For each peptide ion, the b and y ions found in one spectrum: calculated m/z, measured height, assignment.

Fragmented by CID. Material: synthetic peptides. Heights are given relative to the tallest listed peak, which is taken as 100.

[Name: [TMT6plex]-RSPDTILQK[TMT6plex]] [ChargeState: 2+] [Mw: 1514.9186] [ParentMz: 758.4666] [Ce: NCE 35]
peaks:
{343.195, 2.0} "b4^2"
{376.276, 20.0} "y1"
{386.271, 14.0} "b1"
{473.303, 5.0} "b2"
{504.334, 16.0} "y2"
{506.803, 2.0} "b7^2"
{570.356, 5.0} "b3"
{617.418, 18.0} "y3"
{685.383, 95.0} "b4"
{730.502, 11.0} "y4"
{786.431, 3.0} "b5"
{831.550, 100.0} "y5"
{899.515, 5.0} "b6"
{946.577, 3.0} "y6"
{1012.599, 10.0} "b7"
{1043.630, 20.0} "y7"
{1130.662, 23.0} "y8"
{1140.657, 12.0} "b8"

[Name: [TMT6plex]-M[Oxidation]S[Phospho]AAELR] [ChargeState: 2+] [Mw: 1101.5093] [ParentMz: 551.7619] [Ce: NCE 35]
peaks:
{175.119, 10.0} "y1"
{288.203, 100.0} "y2"
{363.663, 7.0} "y6^2"
{377.206, 5.0} "b1"
{417.246, 13.0} "y3"
{488.283, 9.0} "y4"
{544.204, 8.0} "b2"
{559.320, 30.0} "y5"
{686.278, 12.0} "b4"
{726.318, 4.0} "y6"
{815.321, 54.0} "b5"
{928.405, 10.0} "b6"

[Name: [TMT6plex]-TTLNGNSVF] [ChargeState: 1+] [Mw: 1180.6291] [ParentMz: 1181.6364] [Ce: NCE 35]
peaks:
{432.266, 7.0} "b2"
{545.350, 12.0} "b3"
{659.393, 21.0} "b4"
{716.414, 10.0} "b5"
{830.457, 37.0} "b6"
{851.426, 1.0} "y8"
{917.489, 67.0} "b7"
{1016.557, 100.0} "b8"

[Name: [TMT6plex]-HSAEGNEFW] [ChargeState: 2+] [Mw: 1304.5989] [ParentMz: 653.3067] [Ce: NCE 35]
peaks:
{205.097, 4.0} "y1"
{352.166, 14.0} "y2"
{367.229, 4.0} "b1"
{413.206, 14.0} "b6^2"
{454.261, 4.0} "b2"
{477.728, 65.0} "b7^2"
{481.208, 1.0} "y3"
{525.298, 8.0} "b3"
{551.262, 100.0} "b8^2"
{595.251, 6.0} "y4"
{711.362, 4.0} "b5"
{781.315, 3.0} "y6"
{825.405, 6.0} "b6"
{852.352, 1.0} "y7"
{939.384, 3.0} "y8"
{954.448, 27.0} "b7"
{1101.516, 8.0} "b8"

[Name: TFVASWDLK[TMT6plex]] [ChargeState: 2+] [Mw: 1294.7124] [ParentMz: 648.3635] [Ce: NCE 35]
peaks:
{249.123, 20.0} "b2"
{348.192, 28.0} "b3"
{376.276, 90.0} "y1"
{419.229, 18.0} "b4"
{439.253, 3.0} "y5^2"
{474.771, 7.0} "y6^2"
{489.360, 47.0} "y2"
{506.261, 18.0} "b5"
{524.305, 62.0} "y7^2"
{597.840, 6.0} "y8^2"
{604.387, 100.0} "y3"
{692.340, 22.0} "b6"
{790.466, 48.0} "y4"
{807.367, 21.0} "b7"
{877.498, 54.0} "y5"
{920.451, 21.0} "b8"
{948.535, 43.0} "y6"
{1047.604, 11.0} "y7"

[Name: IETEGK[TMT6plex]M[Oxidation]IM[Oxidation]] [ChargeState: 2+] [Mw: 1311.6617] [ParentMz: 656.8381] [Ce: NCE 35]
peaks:
{243.134, 5.0} "b2"
{279.137, 9.0} "y2"
{344.182, 5.0} "b3"
{392.219, 1.0} "y4^2"
{420.730, 4.0} "y5^2"
{426.173, 10.0} "y3"
{444.255, 5.0} "b6^2"
{473.224, 8.0} "b4"
{485.251, 13.0} "y6^2"
{517.773, 13.0} "b7^2"
{530.246, 3.0} "b5"
{535.775, 100.0} "y7^2"
{574.315, 71.0} "b8^2"
{600.296, 7.0} "y8^2"
{783.431, 6.0} "y4"
{840.452, 30.0} "y5"
{887.504, 17.0} "b6"
{969.495, 7.0} "y6"
{1034.539, 16.0} "b7"
{1070.542, 10.0} "y7"
{1147.623, 12.0} "b8"

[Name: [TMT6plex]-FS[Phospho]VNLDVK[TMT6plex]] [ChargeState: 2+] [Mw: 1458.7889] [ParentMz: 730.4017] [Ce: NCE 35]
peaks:
{376.276, 39.0} "y1"
{377.239, 16.0} "b1"
{458.787, 2.0} "y6^2"
{475.344, 100.0} "y2"
{542.286, 22.0} "y7^2"
{544.237, 23.0} "b2"
{590.371, 13.0} "y3"
{643.305, 6.0} "b3"
{703.455, 27.0} "y4"
{757.348, 6.0} "b4"
{817.498, 33.0} "y5"
{870.432, 6.0} "b5"
{916.567, 40.0} "y6"
{985.459, 52.0} "b6"
{1083.565, 4.0} "y7"
{1084.528, 15.0} "b7"

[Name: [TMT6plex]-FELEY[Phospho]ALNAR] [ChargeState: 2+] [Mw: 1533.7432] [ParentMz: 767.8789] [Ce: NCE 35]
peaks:
{246.156, 13.0} "y2"
{360.199, 17.0} "y3"
{377.239, 38.0} "b1"
{458.700, 1.0} "y7^2"
{473.283, 16.0} "y4"
{506.281, 100.0} "b2"
{544.320, 11.0} "y5"
{619.365, 37.0} "b3"
{748.408, 69.0} "b4"
{787.350, 42.0} "y6"
{916.392, 18.0} "y7"
{991.438, 31.0} "b5"
{1029.476, 93.0} "y8"
{1062.475, 57.0} "b6"
{1158.519, 10.0} "y9"
{1175.559, 43.0} "b7"
{1289.602, 39.0} "b8"
{1360.639, 33.0} "b9"

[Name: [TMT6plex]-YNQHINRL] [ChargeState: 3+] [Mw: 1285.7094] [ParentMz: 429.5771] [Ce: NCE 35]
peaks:
{288.203, 2.0} "y2"
{326.698, 33.0} "y5^2"
{386.701, 77.0} "b4^2"
{390.727, 2.0} "y6^2"
{393.234, 13.0} "b1"
{402.246, 76.0} "y3"
{443.243, 12.0} "b5^2"
{447.749, 1.0} "y7^2"
{500.264, 3.0} "b6^2"
{507.276, 19.0} "b2"
{515.330, 100.0} "y4"
{578.315, 4.0} "b7^2"
{635.335, 64.0} "b3"
{652.389, 20.0} "y5"
{772.394, 5.0} "b4"